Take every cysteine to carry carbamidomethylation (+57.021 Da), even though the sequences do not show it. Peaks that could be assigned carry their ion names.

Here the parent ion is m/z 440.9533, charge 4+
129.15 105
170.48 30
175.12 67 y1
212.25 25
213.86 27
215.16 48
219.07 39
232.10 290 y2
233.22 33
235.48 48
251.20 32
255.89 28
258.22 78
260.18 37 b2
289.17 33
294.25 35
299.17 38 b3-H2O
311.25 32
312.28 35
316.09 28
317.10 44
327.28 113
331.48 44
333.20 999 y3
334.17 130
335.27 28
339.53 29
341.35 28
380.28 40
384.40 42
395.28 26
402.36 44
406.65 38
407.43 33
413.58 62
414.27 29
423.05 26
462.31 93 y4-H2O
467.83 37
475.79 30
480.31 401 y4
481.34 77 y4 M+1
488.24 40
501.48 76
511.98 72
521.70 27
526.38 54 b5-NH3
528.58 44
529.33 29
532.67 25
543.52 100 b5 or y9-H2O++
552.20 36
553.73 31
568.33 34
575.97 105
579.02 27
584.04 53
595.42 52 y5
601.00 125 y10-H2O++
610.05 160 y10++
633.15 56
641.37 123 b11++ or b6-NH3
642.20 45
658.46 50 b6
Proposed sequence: MKGLIDEVNQDFTGR and a calcium ion in place of two protons (+37.947 Da), position not fixed by the fragments 0.90
Precursor neutral mass: 1759.784 Da

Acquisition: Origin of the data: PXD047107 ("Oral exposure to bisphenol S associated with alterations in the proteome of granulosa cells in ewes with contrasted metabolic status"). The biological source of the sample is Ovis aries. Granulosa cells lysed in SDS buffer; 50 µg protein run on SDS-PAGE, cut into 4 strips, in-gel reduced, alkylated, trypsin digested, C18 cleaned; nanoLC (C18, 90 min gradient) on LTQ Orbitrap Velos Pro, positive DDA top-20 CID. Sample conditions: strain: Ile-de-France; material: granulosa cells from preovulatory follicles; fraction: gel band 3. Cleavage enzyme: trypsin. The mass spectrometer used for acquisition was LTQ Orbitrap Velos. The fragment scans are low resolution (about ±0.5 m/z).